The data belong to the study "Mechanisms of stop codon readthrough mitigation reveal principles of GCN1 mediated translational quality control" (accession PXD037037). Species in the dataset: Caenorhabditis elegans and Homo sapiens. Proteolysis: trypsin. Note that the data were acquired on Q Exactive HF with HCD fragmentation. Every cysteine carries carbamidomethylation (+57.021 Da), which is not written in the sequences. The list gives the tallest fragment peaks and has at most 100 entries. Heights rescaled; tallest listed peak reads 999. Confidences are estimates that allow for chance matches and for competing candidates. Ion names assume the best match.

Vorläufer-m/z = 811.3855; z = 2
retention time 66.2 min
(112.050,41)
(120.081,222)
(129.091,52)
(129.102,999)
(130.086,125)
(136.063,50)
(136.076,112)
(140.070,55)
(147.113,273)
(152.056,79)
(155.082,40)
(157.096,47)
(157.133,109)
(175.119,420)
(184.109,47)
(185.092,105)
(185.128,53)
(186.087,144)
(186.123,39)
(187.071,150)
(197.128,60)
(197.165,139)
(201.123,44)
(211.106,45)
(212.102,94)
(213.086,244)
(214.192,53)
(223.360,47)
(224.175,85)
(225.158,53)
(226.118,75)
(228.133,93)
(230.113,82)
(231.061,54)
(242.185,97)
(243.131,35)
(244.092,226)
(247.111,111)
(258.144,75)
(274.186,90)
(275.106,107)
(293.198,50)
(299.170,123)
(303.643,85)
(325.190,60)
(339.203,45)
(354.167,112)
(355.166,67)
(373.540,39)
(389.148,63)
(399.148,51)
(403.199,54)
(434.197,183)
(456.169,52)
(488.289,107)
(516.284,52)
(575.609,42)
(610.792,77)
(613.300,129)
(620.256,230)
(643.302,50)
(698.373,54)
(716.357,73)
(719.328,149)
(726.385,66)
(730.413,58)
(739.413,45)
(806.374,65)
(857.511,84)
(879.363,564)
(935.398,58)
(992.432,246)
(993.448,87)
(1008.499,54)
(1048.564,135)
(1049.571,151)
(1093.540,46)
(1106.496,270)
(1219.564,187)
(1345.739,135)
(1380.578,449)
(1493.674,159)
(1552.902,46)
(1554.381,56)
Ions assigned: nothing assigned
Proposed sequence: not identified
Observed mass: 1620.756 Da